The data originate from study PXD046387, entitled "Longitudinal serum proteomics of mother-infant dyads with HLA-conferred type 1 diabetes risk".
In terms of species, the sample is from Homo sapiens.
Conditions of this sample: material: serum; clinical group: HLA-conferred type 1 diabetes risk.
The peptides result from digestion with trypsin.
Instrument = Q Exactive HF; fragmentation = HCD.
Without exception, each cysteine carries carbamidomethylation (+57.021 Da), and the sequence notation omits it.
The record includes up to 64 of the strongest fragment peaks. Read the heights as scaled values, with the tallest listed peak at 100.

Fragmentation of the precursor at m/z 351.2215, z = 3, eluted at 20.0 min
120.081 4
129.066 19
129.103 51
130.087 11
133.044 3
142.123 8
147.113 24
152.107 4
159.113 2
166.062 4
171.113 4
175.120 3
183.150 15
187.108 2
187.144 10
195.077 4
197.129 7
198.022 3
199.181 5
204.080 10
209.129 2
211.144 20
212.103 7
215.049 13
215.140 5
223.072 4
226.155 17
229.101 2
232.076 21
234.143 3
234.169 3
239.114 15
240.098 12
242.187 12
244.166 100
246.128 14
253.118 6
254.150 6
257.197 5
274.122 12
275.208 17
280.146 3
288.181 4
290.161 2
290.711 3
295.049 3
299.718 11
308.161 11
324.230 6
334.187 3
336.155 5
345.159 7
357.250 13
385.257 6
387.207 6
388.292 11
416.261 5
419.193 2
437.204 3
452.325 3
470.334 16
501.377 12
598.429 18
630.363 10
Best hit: (-18.01)-EQLTPLIKK, leaning
Peaks accounted for: 129.10 [y1-H2O]; 130.09 [y1-NH3]; 147.11 [y1]; 212.10 [a2]; 223.07 [b2-NH3]; 240.10 [b2]; 257.20 [y2-H2O]; 275.21 [y2]; 299.72 [y5(2+)]; 324.23 [int PLI]; 336.16 [b3-NH3]; 388.29 [y3]; 437.20 [b4-NH3]; 452.33 [int PLIK]; 501.38 [y4]; 598.43 [y5]